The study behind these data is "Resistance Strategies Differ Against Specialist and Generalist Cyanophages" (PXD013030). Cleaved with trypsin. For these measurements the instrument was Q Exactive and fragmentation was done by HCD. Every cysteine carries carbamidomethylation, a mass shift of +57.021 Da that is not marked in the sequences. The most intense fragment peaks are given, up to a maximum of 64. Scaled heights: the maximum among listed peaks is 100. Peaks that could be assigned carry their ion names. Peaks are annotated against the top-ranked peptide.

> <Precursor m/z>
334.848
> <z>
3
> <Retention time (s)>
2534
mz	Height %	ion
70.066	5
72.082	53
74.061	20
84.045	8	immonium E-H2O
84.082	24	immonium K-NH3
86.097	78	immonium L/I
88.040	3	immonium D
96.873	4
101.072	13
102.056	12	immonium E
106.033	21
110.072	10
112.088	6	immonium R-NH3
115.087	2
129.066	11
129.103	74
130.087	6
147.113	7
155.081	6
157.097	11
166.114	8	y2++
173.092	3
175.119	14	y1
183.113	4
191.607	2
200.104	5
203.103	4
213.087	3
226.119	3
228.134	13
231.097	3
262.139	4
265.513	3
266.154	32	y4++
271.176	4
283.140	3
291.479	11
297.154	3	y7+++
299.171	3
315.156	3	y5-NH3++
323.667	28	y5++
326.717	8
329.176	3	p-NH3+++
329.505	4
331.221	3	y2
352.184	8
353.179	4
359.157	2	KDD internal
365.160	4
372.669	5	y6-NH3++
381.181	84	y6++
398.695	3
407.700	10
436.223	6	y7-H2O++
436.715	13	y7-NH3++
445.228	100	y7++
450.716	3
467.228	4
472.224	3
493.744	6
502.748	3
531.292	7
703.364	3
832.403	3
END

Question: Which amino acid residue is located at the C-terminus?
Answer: R (arginine).

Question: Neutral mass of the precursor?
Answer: Evaluating 3 × (m/z − 1.00728) gives 1001.522 Da.

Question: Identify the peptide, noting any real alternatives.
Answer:
  LKDDAERR (90%)